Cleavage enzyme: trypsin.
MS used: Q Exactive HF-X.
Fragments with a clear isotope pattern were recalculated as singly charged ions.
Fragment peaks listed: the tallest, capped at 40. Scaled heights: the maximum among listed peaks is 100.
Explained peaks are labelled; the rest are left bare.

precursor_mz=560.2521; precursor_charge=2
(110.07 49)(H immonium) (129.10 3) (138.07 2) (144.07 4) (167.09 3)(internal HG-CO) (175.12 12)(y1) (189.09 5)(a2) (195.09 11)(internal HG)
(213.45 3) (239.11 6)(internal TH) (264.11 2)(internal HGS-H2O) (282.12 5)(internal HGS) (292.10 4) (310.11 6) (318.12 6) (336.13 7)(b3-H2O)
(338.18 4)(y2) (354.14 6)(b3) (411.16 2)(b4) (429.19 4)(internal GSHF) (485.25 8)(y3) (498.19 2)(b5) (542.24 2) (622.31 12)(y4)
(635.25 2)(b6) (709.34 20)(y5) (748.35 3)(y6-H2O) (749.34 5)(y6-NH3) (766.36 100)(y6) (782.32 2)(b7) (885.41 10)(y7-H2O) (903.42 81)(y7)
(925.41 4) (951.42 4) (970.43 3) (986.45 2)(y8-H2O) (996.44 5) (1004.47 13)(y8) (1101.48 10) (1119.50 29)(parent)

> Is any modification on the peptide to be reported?
Yes - deamidation on N1.

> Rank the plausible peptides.
#1 N[Deamidated]THGSHFYR | 99%

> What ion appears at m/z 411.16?
m/z 411.16: b4, the first 4 residues (NTHG), charge 1+.

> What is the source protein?
Integrin-binding sialoprotein (ibsp.L, B3SXQ6), residues 37 to 45.